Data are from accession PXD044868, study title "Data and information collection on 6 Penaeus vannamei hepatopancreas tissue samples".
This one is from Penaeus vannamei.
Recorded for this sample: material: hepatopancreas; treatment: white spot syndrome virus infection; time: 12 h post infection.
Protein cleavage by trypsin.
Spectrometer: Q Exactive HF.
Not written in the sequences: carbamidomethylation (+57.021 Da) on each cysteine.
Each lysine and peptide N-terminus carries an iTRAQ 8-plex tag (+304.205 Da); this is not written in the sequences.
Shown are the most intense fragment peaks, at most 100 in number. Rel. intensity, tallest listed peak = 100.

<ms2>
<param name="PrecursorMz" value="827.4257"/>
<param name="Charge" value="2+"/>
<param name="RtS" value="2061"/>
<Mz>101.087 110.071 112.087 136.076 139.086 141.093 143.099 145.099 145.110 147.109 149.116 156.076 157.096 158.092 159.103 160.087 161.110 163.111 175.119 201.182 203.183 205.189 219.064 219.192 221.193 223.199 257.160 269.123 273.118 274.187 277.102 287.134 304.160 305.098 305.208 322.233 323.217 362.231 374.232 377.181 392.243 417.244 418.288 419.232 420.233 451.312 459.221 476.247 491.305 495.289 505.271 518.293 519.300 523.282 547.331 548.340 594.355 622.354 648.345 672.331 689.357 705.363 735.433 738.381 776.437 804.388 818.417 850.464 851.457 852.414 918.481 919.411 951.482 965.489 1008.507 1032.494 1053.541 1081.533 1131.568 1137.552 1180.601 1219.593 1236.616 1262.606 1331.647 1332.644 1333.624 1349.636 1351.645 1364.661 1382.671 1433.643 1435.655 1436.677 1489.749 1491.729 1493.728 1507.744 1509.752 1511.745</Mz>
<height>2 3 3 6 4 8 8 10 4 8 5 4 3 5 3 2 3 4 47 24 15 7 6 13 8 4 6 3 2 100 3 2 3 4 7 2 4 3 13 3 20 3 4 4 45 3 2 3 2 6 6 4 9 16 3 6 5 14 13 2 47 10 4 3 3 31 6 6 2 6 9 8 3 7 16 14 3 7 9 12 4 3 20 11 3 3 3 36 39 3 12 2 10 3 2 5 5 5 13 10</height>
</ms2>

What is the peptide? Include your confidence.
SMVLDDGNTIER
Match confidence: confident, 99%

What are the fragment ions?
112.087 imm. R-NH3, 158.092 y1-NH3, 175.119 y1, 273.118 internal GNT, 287.134 y2-NH3, 304.160 y2, 392.243 b1, 417.244 y3, 495.289 a2, 505.271 b2-H2O, 518.293 y4, 523.282 b2, 594.355 a3, 622.354 b3, 672.331 y6-NH3, 689.357 y6, 735.433 b4, 804.388 y7, 818.417 parent-H2O 2+, 850.464 b5, 919.411 y8, 965.489 b6, 1032.494 y9, 1131.568 y10, 1219.593 b9-H2O, 1262.606 y11

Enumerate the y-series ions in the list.
y1, y2, y3, y4, y6, y7, y8, y9, y10 and y11.